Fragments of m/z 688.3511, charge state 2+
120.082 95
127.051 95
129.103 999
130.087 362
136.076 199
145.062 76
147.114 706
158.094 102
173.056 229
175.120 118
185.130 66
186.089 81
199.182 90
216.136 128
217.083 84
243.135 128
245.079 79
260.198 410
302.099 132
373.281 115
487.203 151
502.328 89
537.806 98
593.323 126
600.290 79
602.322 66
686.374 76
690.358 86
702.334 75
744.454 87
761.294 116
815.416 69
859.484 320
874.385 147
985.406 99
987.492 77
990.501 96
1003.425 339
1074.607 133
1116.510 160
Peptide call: GDESKDELEILK
Conf.: very high, 99%
PTMs: none | Monoisotopic mass: 1374.6878 Da | Mass error: -0.1 ppm | Explained intensity: 79% | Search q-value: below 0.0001 | Precursor neutral mass: 1374.688 Da | Stretches of unproven order: G1-D2, S4-K5
Ions assigned:
y1-18: 129.103
y1-17: 130.087
a2: 145.062
y1: 147.114
b2: 173.056
internal-SK: 216.136
internal-ES: 217.083
internal-EL: 243.135
internal-DE: 245.079
y2: 260.198
b3: 302.099
y3: 373.281
internal-DELE: 487.203
y4: 502.328
y9(2+): 537.806
y10-18(2+): 593.323
y10(2+): 602.322
y6: 744.454
b7: 761.294
y7: 859.484
b8: 874.385
b9-18: 985.406
b9: 1003.425
y9: 1074.607
b10: 1116.510

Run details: Cleavage enzyme: trypsin. Method used for fragmentation: HCD.